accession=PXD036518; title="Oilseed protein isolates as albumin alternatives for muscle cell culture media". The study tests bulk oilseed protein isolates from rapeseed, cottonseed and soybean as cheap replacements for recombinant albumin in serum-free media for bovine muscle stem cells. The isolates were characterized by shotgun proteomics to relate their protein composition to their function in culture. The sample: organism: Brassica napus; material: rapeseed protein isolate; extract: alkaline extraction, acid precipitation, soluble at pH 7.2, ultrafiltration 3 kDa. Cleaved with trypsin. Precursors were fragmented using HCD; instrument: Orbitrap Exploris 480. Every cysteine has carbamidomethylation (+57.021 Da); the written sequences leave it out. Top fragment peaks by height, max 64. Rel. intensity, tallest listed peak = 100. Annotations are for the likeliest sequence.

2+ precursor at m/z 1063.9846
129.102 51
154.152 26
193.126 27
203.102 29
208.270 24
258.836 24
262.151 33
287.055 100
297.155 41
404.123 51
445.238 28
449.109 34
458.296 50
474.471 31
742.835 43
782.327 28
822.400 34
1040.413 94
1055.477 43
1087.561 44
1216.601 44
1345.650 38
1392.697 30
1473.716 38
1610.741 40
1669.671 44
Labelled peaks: 458.296 y4, 1087.561 y9, 1216.601 y10 +E, 1345.650 y11 +E, 1473.716 y12 +Q, 1610.741 y13 +H, 404.123 b3 +CNE, 782.327 b6 +LHQ, 1040.413 b8 +EE, 1669.671 b13, 129.102 y1-H2O, 1055.477 p-NH3 2+
Leading candidate: CNELHQEEPLCVCPTLK
P(correct): 90%
Also possible: none
Chemical formula: C88H143N25O30S3
Calculated monoisotopic mass: 2125.9595 Da
Cleavages seen: 7 of 16
Order not fixed by the main ion series: C1-E3, P9-C13, P14-K17